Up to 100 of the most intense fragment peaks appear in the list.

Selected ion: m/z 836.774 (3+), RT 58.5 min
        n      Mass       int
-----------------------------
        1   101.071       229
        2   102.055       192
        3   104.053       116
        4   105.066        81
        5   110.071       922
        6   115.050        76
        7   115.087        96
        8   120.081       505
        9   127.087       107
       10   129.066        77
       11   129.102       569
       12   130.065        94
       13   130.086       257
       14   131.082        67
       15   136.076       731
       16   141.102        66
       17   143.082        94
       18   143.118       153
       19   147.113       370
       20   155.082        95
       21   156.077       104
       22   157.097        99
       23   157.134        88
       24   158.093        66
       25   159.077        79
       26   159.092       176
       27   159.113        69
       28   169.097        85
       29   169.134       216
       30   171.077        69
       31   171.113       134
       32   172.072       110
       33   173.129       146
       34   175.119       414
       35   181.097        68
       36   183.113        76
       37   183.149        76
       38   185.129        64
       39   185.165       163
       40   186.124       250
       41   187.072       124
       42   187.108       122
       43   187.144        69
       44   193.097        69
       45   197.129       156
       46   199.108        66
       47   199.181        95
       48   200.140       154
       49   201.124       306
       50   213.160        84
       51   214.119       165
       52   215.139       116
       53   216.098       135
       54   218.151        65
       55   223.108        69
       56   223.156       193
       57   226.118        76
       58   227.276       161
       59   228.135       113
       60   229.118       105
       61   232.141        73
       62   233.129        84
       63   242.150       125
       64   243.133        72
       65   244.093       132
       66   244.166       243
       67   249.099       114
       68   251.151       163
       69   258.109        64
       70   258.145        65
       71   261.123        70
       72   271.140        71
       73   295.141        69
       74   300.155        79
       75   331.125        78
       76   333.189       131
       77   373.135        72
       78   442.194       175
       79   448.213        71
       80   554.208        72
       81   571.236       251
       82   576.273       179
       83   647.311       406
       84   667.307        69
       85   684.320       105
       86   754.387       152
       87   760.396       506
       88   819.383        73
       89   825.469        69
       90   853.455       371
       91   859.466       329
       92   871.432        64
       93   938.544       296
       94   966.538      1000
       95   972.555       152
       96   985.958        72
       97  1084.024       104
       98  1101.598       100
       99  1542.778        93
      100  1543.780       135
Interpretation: (carb)-EGTRPAVVIPTNEELVIAQDASR
ID confidence: 70%
Also possible: something else (prob. 30%)
Fragment matches: {"y1": 175.119, "y3": 333.189, "y4": 448.213, "y5": 576.273, "y6": 647.311, "y7": 760.396, "y8": 859.466, "y9": 972.555, "y10": 1101.598, "y14": 1542.778, "b3": 331.125, "b7": 754.387, "b8": 853.455, "b9": 966.538, "y1-NH3": 158.093, "y4-NH3^2": 216.098, "a9": 938.544, "int NEE": 373.135, "int PTNE": 442.194, "int PTNEE": 571.236, "int PTNEEL": 684.320, "imm Q": 101.071, "imm E": 102.055, "y14+i": 1543.780}

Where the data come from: The peptides come from proteins digested with trypsin. The technique used to fragment the peptides was HCD.